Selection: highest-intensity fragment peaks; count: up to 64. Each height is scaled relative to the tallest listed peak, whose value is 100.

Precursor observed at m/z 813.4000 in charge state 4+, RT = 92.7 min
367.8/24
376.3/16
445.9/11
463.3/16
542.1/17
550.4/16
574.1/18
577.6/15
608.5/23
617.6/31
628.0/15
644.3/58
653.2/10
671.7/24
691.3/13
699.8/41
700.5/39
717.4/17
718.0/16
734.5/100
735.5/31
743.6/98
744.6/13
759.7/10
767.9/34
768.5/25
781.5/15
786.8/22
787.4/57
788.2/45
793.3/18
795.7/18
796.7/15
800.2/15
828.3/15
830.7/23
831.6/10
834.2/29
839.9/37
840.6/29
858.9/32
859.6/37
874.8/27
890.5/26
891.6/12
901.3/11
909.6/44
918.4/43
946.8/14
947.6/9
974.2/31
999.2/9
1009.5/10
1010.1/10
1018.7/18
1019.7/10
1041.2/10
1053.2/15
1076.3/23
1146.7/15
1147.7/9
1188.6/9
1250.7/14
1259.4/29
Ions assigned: 734.5 (y(5)) | 743.6 (b(5) or y(13)(2+)) | 644.3 (b(4)) | 909.6 (y(17)(2+)) | 699.8 (y(12)(2+)) | 839.9 (b(14)(2+)) | 858.9 (y(16)(2+)) | 974.2 (y(18)(2+)) | 735.5 (y(5) M+1) | 1259.4 (b(23)(2+)) | 890.5 (b(6)) | 671.7 (y(11)(2+)) | 367.8 (y(5)(2+)) | 830.7 (y(15)(2+)) | 786.8 (y(14)(2+)) | 1018.7 (b(7)) | 717.4 (y(5)-17 or b(11)(2+)) | 550.4 (y(3)) | 463.3 (y(2)) | 376.3 (y(1)) | 577.6 (y(9)(2+)) | 1053.2 (y(20)(2+)) | 1146.7 (b(8)) | 628.0 (y(10)(2+)) | 891.6 (b(6) M+1) | 1009.5 (y(19)(2+)) | 1019.7 (b(7) M+1) | 999.2 (b(18)(2+)) | 1147.7 (b(8) M+1)
Candidates: {"[+229.1629]-ATIEVFQQSAETGSSSGSTASNM[+15.9949]PSSSK[+229.1629]": "99%"}
PTMs: a TMT 6/10/11-plex tag on the N-terminus, oxidation on M23 and a TMT 6/10/11-plex tag on K28 | Elemental formula: C128[13C]8H222N34[15N]2O53S | Precursor mass error: -0.1 ppm | Protein: Mediator of RNA polymerase II transcription subunit 12 (MED12, Q93074) | Organism: Homo sapiens | Residues whose order the peaks leave open: A1-E4, V5-F6, A20-M23, P24-S25

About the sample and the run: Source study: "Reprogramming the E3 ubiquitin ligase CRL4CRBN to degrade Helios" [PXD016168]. Derived from Homo sapiens. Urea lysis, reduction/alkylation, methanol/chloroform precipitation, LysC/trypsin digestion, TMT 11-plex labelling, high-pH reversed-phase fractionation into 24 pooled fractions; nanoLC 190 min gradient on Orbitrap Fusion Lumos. Recorded for this sample: run type: fraction series; strain: Jurkat; material: cells; health: T-cell acute lymphoblastic leukemia cell line; time: 4 hours; tmt channels: vehicle (DMSO) x3, ALV1 1 µM, ALV2 1 µM; fraction: 22. The peptides come from proteins digested with trypsin. Measured on Orbitrap Fusion Lumos (CID). Low-resolution MS/MS; allow 0.5 m/z on fragment masses.